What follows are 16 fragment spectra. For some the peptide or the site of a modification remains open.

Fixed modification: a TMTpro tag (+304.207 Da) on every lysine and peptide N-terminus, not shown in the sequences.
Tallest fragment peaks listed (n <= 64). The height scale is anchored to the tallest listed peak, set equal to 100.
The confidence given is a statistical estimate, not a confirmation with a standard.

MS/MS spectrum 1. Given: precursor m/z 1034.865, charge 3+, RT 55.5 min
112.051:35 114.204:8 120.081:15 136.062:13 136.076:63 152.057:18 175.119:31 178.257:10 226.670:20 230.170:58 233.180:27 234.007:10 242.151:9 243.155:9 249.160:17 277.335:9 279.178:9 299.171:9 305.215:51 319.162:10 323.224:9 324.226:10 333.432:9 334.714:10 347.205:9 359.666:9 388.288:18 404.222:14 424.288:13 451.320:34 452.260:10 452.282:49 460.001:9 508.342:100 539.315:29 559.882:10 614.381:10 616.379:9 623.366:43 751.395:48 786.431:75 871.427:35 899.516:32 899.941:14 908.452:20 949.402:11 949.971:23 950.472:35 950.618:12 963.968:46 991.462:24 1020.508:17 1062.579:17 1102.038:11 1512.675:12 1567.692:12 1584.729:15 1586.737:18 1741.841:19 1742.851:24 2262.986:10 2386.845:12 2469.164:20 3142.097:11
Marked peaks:
ion	m/z
imm F	120.08
imm Y	136.08
internal QI	242.15
internal GQI	299.17
tag ion	305.22
a1	424.29
y1	451.32
b1	452.28
y2	508.34
b2	539.32
y3	623.37
b4	751.40
y4	786.43
b14++	871.43
y5	899.52
b15++	899.94
b16++	963.97
b17++	1020.51
y6	1062.58
b18++	1102.04
b14	1741.84
b14 13C	1742.85
Call: FSPDGNRFATASADGQIYIYDGK picked at isotope +1 (confidence 99%)
Bonds covered: 12 of 22
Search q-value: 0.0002
Species: Homo sapiens

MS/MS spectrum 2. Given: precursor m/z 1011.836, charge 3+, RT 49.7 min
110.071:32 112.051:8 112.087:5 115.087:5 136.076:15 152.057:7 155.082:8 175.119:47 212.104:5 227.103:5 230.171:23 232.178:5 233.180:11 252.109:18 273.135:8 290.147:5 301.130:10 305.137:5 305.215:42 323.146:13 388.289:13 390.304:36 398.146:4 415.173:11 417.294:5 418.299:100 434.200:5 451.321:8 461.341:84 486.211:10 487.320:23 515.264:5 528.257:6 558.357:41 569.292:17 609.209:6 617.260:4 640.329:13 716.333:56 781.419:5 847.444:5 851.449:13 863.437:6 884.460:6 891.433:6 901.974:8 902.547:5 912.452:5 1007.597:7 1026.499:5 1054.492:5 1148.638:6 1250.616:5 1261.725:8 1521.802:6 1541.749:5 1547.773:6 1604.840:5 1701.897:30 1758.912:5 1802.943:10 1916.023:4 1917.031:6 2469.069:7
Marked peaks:
ion	m/z
imm H	110.07
imm R-NH3	112.09
imm Y	136.08
y1	175.12
internal PN	212.10
internal NH	252.11
internal HY-CO	273.14
y2	290.15
internal HY	301.13
tag ion	305.22
internal ANH	323.15
a1	390.30
internal NHY	415.17
b1	418.30
y4	434.20
internal ANHY	486.21
internal HYIT	515.26
internal NHYI	528.26
b2	569.29
b3	640.33
y7	716.33
a5	863.44
b5	891.43
a6	1026.50
b6	1054.49
y8	1148.64
b8-H2O	1250.62
y9	1261.73
y11	1521.80
y12-CH4SO	1604.84
y13-CH4SO	1701.90
y14-CH4SO	1802.94
y15-CH4SO	1916.02
y15-CH4SO 13C	1917.03
Call: IC[+47.9847]ANHYITPM[+15.9949]MELKPNAGSDR (confidence 85%); IC[+47.9847]ANHYITPMM[+15.9949]ELKPNAGSDR (confidence 5%)
Bonds covered: 12 of 20
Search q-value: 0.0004
Species: Homo sapiens

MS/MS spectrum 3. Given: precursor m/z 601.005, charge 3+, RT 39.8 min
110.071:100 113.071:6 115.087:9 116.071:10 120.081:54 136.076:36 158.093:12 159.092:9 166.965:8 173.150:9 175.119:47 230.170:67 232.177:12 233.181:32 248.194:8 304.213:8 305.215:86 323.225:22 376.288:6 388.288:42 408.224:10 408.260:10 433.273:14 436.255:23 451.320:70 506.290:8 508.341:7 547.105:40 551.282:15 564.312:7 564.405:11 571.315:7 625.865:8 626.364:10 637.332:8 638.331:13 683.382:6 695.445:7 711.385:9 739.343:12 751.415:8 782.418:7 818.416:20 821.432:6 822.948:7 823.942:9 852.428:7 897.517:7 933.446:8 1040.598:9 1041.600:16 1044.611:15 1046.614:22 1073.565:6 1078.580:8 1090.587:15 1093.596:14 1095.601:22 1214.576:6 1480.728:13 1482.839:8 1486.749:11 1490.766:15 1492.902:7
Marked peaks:
ion	m/z
y2++	304.21
tag ion	305.22
a1	408.26
b1	436.26
y1	451.32
b2	551.28
y8++	625.87
y8++ 13C	626.36
y9++	683.38
b4	739.34
b5	852.43
Call: MN[+0.9840]GMLLNDRK (confidence 65%)

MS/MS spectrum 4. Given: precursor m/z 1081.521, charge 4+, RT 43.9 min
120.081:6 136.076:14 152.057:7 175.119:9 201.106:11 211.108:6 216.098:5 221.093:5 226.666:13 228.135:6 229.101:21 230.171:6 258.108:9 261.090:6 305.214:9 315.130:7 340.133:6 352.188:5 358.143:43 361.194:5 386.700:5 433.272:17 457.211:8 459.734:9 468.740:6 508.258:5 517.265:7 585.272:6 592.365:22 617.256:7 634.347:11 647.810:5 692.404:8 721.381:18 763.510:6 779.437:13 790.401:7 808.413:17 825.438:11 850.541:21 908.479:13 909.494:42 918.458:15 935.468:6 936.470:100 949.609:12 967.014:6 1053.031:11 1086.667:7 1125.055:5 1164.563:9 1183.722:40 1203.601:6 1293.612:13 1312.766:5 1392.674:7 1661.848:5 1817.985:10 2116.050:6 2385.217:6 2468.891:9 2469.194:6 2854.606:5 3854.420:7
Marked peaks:
ion	m/z
imm F	120.08
imm Y	136.08
y1	175.12
internal PM-CO	201.11
internal SQ	216.10
internal GY	221.09
internal VQ	228.14
internal PM	229.10
internal QE	258.11
internal ME	261.09
tag ion	305.21
internal QEG	315.13
internal PME-H2O	340.13
internal PME	358.14
b1	433.27
internal PMEV	457.21
internal PMEVQ	585.27
y8++	592.37
b4	634.35
y10++	692.40
b5	721.38
y4	763.51
y12++	779.44
b6-H2O	790.40
b6	808.41
y5	850.54
a7	908.48
y14++	909.49
b7-H2O	918.46
b7	936.47
y6	949.61
y15++	967.01
y17++	1053.03
y7	1086.67
y19++	1125.06
b9	1164.56
y8	1183.72
b10	1293.61
y9	1312.77
b11	1392.67
y14	1817.99
Call: QGSGSSQPMEVQEGYGFGSGDDPYSSAEPHVSGVKR picked at isotope +1 (confidence 95%)
Bonds covered: 21 of 35
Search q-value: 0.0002
Species: Homo sapiens

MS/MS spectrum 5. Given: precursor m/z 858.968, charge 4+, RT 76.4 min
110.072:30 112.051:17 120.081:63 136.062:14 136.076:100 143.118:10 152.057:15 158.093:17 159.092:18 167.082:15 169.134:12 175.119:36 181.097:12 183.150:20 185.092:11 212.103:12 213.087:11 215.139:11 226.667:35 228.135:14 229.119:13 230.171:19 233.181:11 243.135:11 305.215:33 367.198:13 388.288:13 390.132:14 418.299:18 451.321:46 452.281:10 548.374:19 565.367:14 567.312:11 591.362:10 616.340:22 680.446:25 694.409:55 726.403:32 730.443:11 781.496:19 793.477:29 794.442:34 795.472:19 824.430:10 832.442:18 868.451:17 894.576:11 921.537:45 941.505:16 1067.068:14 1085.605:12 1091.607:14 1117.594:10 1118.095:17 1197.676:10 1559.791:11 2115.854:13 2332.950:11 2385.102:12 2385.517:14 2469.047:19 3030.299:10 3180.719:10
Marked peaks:
ion	m/z
imm F	120.08
imm Y	136.08
y1-NH3	158.09
y1	175.12
internal GGL	228.14
tag ion	305.22
b1	452.28
b2	565.37
y5	616.34
b3	694.41
y13++	726.40
b4	793.48
y15++	832.44
b5	921.54
y8	941.51
y20++	1067.07
y21++	1117.59
y21++ 13C	1118.10
b7	1197.68
Call: FLEVQYLTGGLIEPDTPGRVPLDEALQR picked at isotope +2 (confidence 90%)
Bonds covered: 12 of 27
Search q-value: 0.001
Species: Homo sapiens

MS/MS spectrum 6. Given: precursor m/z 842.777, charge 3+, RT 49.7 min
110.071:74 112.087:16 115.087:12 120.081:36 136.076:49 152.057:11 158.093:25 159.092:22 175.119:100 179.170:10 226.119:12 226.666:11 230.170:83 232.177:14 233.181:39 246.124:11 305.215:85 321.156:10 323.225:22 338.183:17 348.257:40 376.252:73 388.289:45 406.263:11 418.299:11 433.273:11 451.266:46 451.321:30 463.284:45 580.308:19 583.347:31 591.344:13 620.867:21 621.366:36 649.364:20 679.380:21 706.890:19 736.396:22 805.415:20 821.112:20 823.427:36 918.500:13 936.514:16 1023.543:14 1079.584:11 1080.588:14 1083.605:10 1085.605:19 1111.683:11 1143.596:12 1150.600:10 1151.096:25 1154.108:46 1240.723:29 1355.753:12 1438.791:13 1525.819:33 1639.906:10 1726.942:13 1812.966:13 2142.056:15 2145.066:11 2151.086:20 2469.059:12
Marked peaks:
ion	m/z
imm R-NH3	112.09
imm Y	136.08
y1-NH3	158.09
imm W	159.09
y1	175.12
tag ion	305.22
y2-NH3	321.16
y2	338.18
a1	348.26
b1	376.25
y3	451.27
b2	463.28
y4	580.31
y7++	620.87
a3	621.37
b3	649.36
y5	679.38
b4	736.40
b5-H2O	805.42
precursor-CH4SO+++	821.11
b5	823.43
b6-H2O	918.50
b6	936.51
b7	1023.54
y6	1111.68
y7	1240.72
y8	1355.75
y9-CH4SO	1438.79
y10-CH4SO	1525.82
y13-CH4SO	1812.97
Call: ASWSSLSM[+15.9949]DEKVELYR picked at isotope +1 (confidence 99%)
Bonds covered: 15 of 15
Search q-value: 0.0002
Species: Homo sapiens

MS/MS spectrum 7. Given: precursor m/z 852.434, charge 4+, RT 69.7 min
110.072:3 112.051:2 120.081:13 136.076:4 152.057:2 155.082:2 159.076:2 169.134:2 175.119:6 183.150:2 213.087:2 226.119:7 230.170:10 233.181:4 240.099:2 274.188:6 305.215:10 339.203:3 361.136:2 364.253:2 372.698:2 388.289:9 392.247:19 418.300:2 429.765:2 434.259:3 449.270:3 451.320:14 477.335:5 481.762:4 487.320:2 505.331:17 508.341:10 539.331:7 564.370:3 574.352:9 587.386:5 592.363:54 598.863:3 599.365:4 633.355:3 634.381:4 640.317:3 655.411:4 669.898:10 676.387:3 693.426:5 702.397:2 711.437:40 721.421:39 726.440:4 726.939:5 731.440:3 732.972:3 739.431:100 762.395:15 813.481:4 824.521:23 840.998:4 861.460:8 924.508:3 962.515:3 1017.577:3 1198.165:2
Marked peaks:
ion	m/z
imm F	120.08
tag ion	305.22
a1	364.25
b1	392.25
b2	449.27
y1	451.32
y2	508.34
b4	633.36
y3	655.41
b5	762.40
y5	813.48
b6	861.46
b7	962.52
y7	1017.58
Call: SGPSEVTGSDASGPDPQLAVTMGFTGFGK picked at isotope +1 (confidence 90%)
Bonds covered: 11 of 28
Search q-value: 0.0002
Species: Homo sapiens

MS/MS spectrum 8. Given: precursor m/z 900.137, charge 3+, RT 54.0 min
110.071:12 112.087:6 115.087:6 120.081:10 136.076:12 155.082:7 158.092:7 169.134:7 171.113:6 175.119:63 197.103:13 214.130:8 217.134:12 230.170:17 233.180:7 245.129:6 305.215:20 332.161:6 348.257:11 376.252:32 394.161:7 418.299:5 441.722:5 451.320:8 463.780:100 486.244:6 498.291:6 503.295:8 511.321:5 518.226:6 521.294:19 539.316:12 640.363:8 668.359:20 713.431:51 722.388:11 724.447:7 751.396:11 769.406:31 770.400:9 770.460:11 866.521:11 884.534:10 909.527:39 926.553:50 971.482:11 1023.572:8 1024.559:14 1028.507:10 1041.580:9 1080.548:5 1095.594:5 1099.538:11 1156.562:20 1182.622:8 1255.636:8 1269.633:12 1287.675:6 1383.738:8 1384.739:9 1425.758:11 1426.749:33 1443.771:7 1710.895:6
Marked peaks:
ion	m/z
imm R-NH3	112.09
imm F	120.08
imm Y	136.08
y1-NH3	158.09
internal GI	171.11
y1	175.12
internal GR	214.13
internal PF-CO	217.13
internal PF	245.13
tag ion	305.22
internal PFS	332.16
a1	348.26
b1	376.25
internal YET	394.16
y9++	463.78
y5	503.30
a2	511.32
internal PFSAN[+0.9840]	518.23
y10++	521.29
b2	539.32
a3	640.36
b3	668.36
y7	713.43
y14++	722.39
b4-H2O	751.40
b4	769.41
y9-NH3	909.53
y9	926.55
b6	971.48
y10-H2O	1023.57
y10-NH3	1024.56
b7	1028.51
y10	1041.58
y22++	1080.55
y11-NH3	1095.59
b8	1099.54
b9	1156.56
y12-NH3	1182.62
b10	1255.64
y14-H2O	1425.76
y14-NH3	1426.75
y14	1443.77
y18-NH3	1710.90
Call: AYETMAGAGVPFSAN[+0.9840]GRPLASGIR (confidence 99%)
Bonds covered: 14 of 23
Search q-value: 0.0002
Species: Homo sapiens

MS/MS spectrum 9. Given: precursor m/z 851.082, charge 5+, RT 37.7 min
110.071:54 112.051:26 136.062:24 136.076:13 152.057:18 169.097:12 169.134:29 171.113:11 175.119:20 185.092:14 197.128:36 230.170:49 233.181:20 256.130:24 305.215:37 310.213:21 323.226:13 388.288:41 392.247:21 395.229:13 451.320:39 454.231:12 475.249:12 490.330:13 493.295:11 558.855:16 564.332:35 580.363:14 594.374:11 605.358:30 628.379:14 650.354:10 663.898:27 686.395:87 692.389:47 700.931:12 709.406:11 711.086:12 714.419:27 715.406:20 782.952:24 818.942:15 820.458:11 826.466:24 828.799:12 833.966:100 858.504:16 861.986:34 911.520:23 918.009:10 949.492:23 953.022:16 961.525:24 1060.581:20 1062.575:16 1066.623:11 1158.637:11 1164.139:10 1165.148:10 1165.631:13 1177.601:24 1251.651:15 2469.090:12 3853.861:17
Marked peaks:
ion	m/z
imm H	110.07
internal PA	169.10
internal PV-CO	169.13
internal VA	171.11
internal SP	185.09
internal PV	197.13
internal PAS	256.13
tag ion	305.22
internal PVI	310.21
b1	392.25
internal PTPV	395.23
y1	451.32
internal PASPT	454.23
internal GK	490.33
b2	493.30
b3	564.33
y2	580.36
internal DGK	605.36
y5++	628.38
y6++	663.90
b4	692.39
y3	709.41
y14+++	711.09
y7++	714.42
y8++	782.95
y9++	826.47
b10++	833.97
y10++	861.99
y11++	911.52
b12++	918.01
b6	949.49
b13-NH3++	953.02
b13++	961.53
b15++	1060.58
b7	1062.58
b17++	1158.64
b8	1177.60
Call: STAQQELDGKPASPTPVIVASHTANKEEK picked at isotope +1 (confidence 99%)
Bonds covered: 22 of 28
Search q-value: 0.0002
Species: Homo sapiens

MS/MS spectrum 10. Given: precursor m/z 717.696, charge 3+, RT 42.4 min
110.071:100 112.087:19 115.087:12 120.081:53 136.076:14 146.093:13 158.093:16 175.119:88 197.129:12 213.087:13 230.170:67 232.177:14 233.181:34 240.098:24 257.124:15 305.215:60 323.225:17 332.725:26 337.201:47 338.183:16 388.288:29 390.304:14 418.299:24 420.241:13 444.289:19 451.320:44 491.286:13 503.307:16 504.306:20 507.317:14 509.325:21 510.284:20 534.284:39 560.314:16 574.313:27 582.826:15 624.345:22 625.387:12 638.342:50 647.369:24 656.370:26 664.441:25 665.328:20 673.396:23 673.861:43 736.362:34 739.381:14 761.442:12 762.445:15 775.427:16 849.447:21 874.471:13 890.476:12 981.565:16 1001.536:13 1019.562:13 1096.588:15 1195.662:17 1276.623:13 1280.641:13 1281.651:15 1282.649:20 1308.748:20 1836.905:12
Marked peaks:
ion	m/z
imm R-NH3	112.09
y1-NH3	158.09
y1	175.12
tag ion	305.22
b2	504.31
b5	775.43
Call: AQEAAAAVMQAAAN[+0.9840]SAQSR (confidence 15%); RPM[+15.9949]GQTTLPAEQEESR picked at isotope +1 (confidence 10%); AQEAAAAVMQAAANSAQ[+0.9840]SR (confidence 5%)

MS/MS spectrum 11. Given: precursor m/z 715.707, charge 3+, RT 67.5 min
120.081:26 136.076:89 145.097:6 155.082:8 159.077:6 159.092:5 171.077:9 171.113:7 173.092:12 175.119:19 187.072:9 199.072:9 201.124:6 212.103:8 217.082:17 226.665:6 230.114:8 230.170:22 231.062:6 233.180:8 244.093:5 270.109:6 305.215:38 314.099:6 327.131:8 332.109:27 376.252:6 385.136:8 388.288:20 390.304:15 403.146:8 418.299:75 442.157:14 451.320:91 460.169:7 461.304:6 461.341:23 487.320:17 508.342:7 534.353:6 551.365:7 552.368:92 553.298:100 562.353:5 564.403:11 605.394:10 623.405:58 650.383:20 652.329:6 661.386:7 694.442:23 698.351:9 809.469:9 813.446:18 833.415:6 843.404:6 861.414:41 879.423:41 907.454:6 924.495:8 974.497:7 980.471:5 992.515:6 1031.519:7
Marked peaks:
ion	m/z
imm Y	136.08
internal AT-CO	145.10
internal AT-H2O	155.08
internal DA-CO	159.08
internal IG	171.11
internal AT	173.09
internal DA	187.07
internal TD-H2O	199.07
internal GAT-H2O	212.10
internal TD	217.08
internal GAT	230.11
internal DD	231.06
tag ion	305.22
internal TDD-H2O	314.10
internal TDD	332.11
a1	390.30
internal ATDD	403.15
b1	418.30
y1	451.32
y2-H2O	534.35
y2	552.37
b2	553.30
y3-H2O	605.39
y3	623.41
y4	694.44
b3-H2O	698.35
y5	809.47
b4-H2O	861.41
b4	879.42
y6	924.50
b5-H2O	974.50
b5	992.52
b6-H2O	1031.52
Call: LC[+31.9898]YYIGATDDAATK (confidence 90%)
Bonds covered: 10 of 13
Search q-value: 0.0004
Species: Homo sapiens

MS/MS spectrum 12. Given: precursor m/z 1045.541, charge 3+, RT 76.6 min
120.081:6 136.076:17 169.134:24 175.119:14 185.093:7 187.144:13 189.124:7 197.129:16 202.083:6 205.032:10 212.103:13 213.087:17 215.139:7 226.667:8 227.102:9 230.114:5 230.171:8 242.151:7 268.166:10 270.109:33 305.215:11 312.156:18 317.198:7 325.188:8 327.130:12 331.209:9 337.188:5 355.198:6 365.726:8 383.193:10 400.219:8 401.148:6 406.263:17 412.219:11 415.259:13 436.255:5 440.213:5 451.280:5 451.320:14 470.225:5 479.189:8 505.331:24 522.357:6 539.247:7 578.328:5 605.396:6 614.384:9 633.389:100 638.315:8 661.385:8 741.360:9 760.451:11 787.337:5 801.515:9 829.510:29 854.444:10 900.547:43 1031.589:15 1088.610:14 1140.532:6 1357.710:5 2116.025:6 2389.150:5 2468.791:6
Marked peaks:
ion	m/z
imm Y	136.08
y2	189.12
internal PVA	268.17
internal GPD	270.11
tag ion	305.22
internal PVD	312.16
internal VQP	325.19
internal GPDG	327.13
internal PDGL	383.19
y4-H2O	400.22
internal MGPD	401.15
b1	406.26
internal PVDAS	470.23
internal SNNY	479.19
b2	505.33
a3	605.40
b3	633.39
a5	801.52
b5	829.51
b6	900.55
b7	1031.59
b8	1088.61
b11	1357.71
Call: TVQPVAMGPDGLPVDASSVSNNYIQTLG (confidence 90%)
Bonds covered: 9 of 27
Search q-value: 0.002
Species: Homo sapiens

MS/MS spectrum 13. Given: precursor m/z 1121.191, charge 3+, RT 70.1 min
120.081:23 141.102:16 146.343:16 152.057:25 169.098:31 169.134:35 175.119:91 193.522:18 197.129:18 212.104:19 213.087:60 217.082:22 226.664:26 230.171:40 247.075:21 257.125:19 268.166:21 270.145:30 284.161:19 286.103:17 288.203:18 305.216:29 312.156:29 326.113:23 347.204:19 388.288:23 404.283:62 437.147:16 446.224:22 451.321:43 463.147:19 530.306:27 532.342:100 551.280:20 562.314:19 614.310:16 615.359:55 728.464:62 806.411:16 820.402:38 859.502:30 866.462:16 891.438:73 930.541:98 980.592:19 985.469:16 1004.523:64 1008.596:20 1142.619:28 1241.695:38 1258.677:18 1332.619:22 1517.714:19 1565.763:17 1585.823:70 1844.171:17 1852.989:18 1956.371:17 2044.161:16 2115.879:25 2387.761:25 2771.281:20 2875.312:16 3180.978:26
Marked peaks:
ion	m/z
imm F	120.08
y1	175.12
y2	288.20
tag ion	305.22
y4	530.31
b2	562.31
b4	820.40
b5	891.44
y8-CH4SO	985.47
b6	1004.52
y11-CH4SO	1332.62
Call: QEEEALLSEMDVTGQAFEDM[+15.9949]QEQNIR picked at isotope +1 (confidence 65%); QEEEALLSEM[+15.9949]DVTGQAFEDMQEQNIR picked at isotope +1 (confidence 25%)
Species: Homo sapiens

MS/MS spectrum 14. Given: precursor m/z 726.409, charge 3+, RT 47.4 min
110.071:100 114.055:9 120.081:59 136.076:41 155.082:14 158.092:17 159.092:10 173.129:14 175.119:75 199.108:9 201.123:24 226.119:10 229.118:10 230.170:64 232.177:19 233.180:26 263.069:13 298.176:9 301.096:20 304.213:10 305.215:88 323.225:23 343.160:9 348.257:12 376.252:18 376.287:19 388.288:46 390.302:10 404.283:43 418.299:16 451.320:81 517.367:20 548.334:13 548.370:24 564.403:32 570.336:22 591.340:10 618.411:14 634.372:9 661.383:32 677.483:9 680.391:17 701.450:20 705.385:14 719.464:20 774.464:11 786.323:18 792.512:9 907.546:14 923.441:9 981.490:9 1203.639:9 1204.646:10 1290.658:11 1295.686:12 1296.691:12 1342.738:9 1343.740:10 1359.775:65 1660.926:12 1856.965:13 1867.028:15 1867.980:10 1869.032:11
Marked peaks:
ion	m/z
imm F	120.08
imm Y	136.08
y1-NH3	158.09
y1	175.12
y2++	304.21
tag ion	305.22
a1	348.26
b1	376.25
b4	591.34
b5	705.39
b7	981.49
Call: ASGANFEYIIAEKR (confidence 70%)

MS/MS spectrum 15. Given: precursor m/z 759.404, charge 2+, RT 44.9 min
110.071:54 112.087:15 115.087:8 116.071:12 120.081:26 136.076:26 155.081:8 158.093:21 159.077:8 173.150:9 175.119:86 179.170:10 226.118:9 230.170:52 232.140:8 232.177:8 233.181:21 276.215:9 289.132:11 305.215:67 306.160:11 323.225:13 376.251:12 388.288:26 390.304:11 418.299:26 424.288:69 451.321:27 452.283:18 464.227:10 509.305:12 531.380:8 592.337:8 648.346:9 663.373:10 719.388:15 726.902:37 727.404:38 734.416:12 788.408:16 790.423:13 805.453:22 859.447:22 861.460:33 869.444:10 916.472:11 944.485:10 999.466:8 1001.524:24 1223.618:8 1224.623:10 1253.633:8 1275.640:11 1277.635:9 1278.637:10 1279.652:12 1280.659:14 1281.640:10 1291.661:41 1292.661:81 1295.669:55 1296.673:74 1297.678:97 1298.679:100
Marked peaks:
ion	m/z
imm R-NH3	112.09
imm F	120.08
y1-NH3	158.09
y1	175.12
y2-NH3	289.13
tag ion	305.22
y2	306.16
a1	424.29
b1	452.28
y4	464.23
b2	509.31
b3-CH4SO	592.34
y6	648.35
b4-CH4SO	663.37
y7	719.39
precursor-CH4SO++	726.90
precursor-CH4SO++ 13C	727.40
b5-CH4SO	734.42
y8	790.42
b6-CH4SO	805.45
y9	861.46
b6	869.44
y11-CH4SO	1001.52
Call: FGM[+15.9949]AAALAGTMR picked at isotope +1 (confidence 99%)
Bonds covered: 9 of 11
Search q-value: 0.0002
Species: Homo sapiens

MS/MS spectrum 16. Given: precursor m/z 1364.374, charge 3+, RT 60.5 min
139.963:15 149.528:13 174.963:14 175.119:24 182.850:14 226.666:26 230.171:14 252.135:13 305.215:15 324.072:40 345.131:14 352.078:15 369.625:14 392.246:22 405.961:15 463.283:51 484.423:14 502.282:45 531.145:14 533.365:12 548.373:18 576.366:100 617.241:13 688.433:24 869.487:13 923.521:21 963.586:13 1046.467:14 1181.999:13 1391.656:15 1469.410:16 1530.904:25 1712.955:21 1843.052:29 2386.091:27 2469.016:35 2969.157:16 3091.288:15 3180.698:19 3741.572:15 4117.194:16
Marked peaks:
ion	m/z
y1	175.12
tag ion	305.22
b1	392.25
b2	463.28
y4	502.28
a3	548.37
b3	576.37
b6	923.52
y11	1530.90
y14	1843.05
Call: SALPYSSFSSDQGLGESSAAPSQPITAVKDMPVR picked at isotope +2 (confidence 55%)

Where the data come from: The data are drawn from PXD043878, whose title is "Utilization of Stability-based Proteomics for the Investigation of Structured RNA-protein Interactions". The material is from Homo sapiens. Sample details: strain: LNCaP; material: nuclear lysate. The protein sample was treated with trypsin for digestion. Mass spectrometer Orbitrap Exploris 480, fragmentation HCD.